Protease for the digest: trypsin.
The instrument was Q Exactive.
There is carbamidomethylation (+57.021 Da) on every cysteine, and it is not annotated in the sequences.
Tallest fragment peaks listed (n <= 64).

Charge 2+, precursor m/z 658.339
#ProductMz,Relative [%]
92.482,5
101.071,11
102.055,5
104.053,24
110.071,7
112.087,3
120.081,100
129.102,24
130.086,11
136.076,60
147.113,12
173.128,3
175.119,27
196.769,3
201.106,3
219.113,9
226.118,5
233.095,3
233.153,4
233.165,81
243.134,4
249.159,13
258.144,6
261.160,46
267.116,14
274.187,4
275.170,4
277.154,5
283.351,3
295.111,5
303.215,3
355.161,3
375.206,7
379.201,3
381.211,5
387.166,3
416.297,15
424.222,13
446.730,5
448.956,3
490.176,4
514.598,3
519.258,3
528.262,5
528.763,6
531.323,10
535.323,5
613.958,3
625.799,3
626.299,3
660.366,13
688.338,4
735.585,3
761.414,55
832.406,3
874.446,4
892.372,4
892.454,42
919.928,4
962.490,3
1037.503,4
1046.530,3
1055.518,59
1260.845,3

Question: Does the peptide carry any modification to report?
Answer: No, none to report.

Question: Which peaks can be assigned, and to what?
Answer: 175.12 y1 +R, 303.22 y2 +K, 416.30 y3 +L, 531.32 y4 +D, 660.37 y5 +E, 761.41 y6 +T, 381.21 y6++, 892.45 y7 +M, 446.73 y7++, 1055.52 y8 +Y, 528.26 y8++, 261.16 b2 +FL, 424.22 b3 +Y, 874.45 y7-H2O, 1037.50 y8-H2O, 519.26 y8-H2O++, 233.17 a2, 233.10 MT internal, 249.16 LY-CO internal, 267.12 YM-CO internal, 277.15 LY internal, 295.11 YM internal, 102.06 E immonium, 104.05 M immonium, 112.09 R-NH3 immonium, 120.08 F immonium, 136.08 Y immonium, 528.76 y8++ M+1

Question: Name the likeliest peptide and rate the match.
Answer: FLYMTEDLKR (confident, 99%)

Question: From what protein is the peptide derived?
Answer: Glutathione S-transferase kappa (LOC127366841, A0A8C4DIA0), residues 62 to 71.

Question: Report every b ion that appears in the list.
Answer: b2 and b3.